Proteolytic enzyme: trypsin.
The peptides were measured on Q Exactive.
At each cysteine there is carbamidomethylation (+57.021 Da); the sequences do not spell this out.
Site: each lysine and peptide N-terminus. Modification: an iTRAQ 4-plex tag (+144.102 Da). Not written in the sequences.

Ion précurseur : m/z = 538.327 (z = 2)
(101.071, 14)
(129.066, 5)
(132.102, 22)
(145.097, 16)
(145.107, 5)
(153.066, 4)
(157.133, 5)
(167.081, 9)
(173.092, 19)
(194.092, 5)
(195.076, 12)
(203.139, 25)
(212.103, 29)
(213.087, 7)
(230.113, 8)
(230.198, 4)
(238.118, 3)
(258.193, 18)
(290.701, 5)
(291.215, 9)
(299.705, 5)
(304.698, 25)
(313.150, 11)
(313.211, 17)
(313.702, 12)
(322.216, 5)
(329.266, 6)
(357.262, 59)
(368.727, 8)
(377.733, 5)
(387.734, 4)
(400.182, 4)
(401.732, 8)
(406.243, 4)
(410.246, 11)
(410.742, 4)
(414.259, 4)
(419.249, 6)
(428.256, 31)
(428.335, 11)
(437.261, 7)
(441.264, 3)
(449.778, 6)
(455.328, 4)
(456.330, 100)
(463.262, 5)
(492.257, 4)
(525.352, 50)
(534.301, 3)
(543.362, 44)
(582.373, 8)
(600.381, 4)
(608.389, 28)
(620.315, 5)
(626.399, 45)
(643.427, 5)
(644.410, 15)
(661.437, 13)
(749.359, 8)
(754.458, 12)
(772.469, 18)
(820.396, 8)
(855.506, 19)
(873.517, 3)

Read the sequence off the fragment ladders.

Precursor (2+) at m/z 538.327: neutral mass 1074.639 Da.

In the b series, reading runs from the N-terminus and begins at a proton (1.007):
b1 258.193: +257.186 = L/I with the terminal +144.10
b2 357.262: +99.069 = V
b3 456.330: +99.068 = V
b4 543.362: +87.032 = S
b5 644.410: +101.048 = T
b6 772.469: +128.059 = Q
b7 873.517: +101.048 = T
Gap between the last b ion and the whole peptide (MH+, less water): 184.12 = a gap that fits A + L/I (order open)

Combined: LVVSTQT<gap 184.12>. These steps give only the mass of each gap. Read L as L or I.

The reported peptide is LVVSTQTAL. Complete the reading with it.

The gap of 184.12 is AL, calculated 184.121.
Peptide mass: 1074.641 Da (calculated).

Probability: 0.99
Fragment matches: 101.071 Imm-Q | 132.102 y1 | 145.097 TA-CO internal | 173.092 TA internal | 203.139 y2 | 212.103 TQ-H2O internal | 230.113 TQ internal | 230.198 a1 | 258.193 b1 | 329.266 a2 | 357.262 b2 | 428.335 a3 | 456.330 b3 | 525.352 b4-H2O | 543.362 b4 | 626.399 b5-H2O | 644.410 b5 | 754.458 b6-H2O | 772.469 b6 | 855.506 b7-H2O | 873.517 b7